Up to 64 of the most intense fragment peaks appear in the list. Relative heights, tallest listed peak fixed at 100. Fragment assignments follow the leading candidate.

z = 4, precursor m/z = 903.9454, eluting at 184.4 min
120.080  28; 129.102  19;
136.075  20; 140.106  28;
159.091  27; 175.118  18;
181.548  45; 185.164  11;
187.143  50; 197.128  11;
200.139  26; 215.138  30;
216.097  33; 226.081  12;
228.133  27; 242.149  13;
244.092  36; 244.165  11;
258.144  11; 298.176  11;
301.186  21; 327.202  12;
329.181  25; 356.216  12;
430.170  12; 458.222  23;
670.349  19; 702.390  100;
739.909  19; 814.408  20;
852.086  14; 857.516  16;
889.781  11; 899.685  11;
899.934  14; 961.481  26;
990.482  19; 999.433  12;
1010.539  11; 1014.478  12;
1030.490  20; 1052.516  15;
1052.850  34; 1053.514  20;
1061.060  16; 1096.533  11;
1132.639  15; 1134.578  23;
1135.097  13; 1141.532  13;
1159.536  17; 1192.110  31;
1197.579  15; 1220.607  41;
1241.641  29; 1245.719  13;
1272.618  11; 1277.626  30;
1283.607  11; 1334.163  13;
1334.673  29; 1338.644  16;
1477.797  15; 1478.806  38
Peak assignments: 670.349: y6; 1030.490: y9; 1159.536: y10; 1272.618: y11; 1220.607: y21++; 1277.626: y22++; 852.086: y22+++; 1334.163: y23++; 889.781: y23+++; 961.481: y25+++; 990.482: y26+++; 1052.516: y27+++; 215.138: b2; 329.181: b3; 458.222: b4; 129.102: y1-H2O; 258.144: y2-H2O; 1141.532: y10-H2O; 197.128: b2-H2O; 187.143: a2; 301.186: a3; 899.685: precursor-NH3++++; 430.170: internal-NEW; 120.080: immonium F; 159.091: immonium W; 899.934: precursor-NH3++++ isotope; 1052.850: y27+++ isotope; 1334.673: y23++ isotope
Top candidate: TLNEWSSQINPDLVREFPDVLEC(+57.02)TVSHAVEK - 90%
Modifications: carbamidomethylation on C23
Formula: C158H246N42O53S
Calculated mass: 3611.7566 Da
Precursor error: -1.1 ppm
Bonds covered: 12 of 30
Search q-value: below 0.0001
Protein's organism: Homo sapiens

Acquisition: The study's record names Escherichia coli and Homo sapiens. Conditions of this sample: strain: A549; material: cells; treatment: no fixation; dose: 1 mM labeling reagent; time: 30 min labeling; medium: Ham's F-12K with 10% FBS. Protease: trypsin. Note that the data were acquired on Orbitrap Eclipse with HCD fragmentation.